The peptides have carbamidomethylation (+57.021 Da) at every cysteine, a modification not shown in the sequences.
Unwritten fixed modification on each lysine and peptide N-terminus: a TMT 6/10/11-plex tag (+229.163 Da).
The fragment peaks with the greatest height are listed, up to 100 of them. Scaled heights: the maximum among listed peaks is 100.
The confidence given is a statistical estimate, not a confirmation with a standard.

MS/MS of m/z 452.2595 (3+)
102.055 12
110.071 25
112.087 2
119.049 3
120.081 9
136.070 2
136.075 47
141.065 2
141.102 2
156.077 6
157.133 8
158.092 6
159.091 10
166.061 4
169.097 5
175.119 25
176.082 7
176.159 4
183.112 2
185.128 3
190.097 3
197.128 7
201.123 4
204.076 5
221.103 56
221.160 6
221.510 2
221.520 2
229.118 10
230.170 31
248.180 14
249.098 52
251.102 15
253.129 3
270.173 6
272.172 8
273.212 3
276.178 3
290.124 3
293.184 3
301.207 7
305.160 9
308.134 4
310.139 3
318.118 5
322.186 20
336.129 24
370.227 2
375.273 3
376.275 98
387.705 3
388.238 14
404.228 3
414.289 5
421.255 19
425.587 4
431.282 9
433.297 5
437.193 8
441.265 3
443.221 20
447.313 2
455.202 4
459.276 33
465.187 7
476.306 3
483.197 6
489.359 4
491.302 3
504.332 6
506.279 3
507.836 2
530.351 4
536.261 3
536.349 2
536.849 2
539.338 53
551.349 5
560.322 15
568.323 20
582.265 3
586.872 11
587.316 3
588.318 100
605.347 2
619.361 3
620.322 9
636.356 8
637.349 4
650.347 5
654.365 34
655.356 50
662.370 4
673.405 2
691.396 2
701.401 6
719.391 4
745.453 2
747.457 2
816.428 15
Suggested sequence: ASAEIDYK - 0.99
Chemical formula: C55[13C]8H101N11[15N]2O19
Calculated mass: 1353.7546 Da
Error: +1.5 ppm
Explained intensity: 44%
Bond coverage: 7 of 7
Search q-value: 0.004
Protein: Outer membrane homotrimeric porin (DQK91_00960, A0A6P1ZL49)
Observed mass: 1353.757 Da
Termini: one end was not made by the enzyme
Order not fixed by the main ion series: none
Ion assignments: 102.055 -> imm E; 136.075 -> imm Y; 230.170 -> cleaved tag; 270.173 -> y2++; 273.212 -> a1; 301.207 -> b1; 370.227 -> b2-H2O; 376.275 -> y1; 388.238 -> b2; 431.282 -> a3; 441.265 -> b3-H2O; 459.276 -> b3; 539.338 -> y2; 560.322 -> a4; 588.318 -> b4; 636.356 -> y3-H2O; 654.365 -> y3; 673.405 -> a5; 701.401 -> b5; 816.428 -> b6

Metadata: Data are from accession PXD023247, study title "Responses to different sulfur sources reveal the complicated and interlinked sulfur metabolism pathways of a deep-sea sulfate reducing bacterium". Source organism: Oceanidesulfovibrio marinus. Conditions of this sample: run type: fraction series; strain: CS1; material: cells. Digestion of the proteins employed trypsin. These are HCD spectra acquired on Q Exactive Plus.